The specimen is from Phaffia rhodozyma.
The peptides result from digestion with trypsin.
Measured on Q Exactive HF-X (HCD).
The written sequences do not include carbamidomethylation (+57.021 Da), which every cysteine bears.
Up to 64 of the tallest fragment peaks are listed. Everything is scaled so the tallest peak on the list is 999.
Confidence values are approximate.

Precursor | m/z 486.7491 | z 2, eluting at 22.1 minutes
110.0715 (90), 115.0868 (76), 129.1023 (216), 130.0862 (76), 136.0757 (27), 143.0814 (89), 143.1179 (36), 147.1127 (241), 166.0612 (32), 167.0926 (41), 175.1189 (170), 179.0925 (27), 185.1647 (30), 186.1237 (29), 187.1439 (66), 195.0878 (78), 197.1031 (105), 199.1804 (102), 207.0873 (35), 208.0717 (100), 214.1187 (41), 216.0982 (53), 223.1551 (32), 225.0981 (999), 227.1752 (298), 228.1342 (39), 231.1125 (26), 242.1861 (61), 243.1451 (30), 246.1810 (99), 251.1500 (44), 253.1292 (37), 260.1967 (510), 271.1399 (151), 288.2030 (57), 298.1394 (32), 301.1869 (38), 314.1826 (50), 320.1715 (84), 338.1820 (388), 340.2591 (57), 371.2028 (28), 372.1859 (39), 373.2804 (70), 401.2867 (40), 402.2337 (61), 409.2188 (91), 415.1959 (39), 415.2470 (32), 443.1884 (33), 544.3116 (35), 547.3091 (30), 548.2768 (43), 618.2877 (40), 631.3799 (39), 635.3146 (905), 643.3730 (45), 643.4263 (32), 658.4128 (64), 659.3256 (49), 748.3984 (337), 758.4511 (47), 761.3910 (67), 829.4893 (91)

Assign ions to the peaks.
{"Imm-H": 110.0715, "Imm-Y": 136.0757, "y1": 175.1189, "a2": 197.1031, "b2-H2O": 207.0873, "HL-CO internal": 223.1551, "b2": 225.0981, "HL internal": 251.1500, "PEA internal": 298.1394, "b3-H2O": 320.1715, "b3": 338.1820, "y3": 409.2188, "y5-NH3": 618.2877, "b6": 635.3146, "y6": 748.3984}

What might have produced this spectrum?
  SHLPEAYR	highly likely, 95%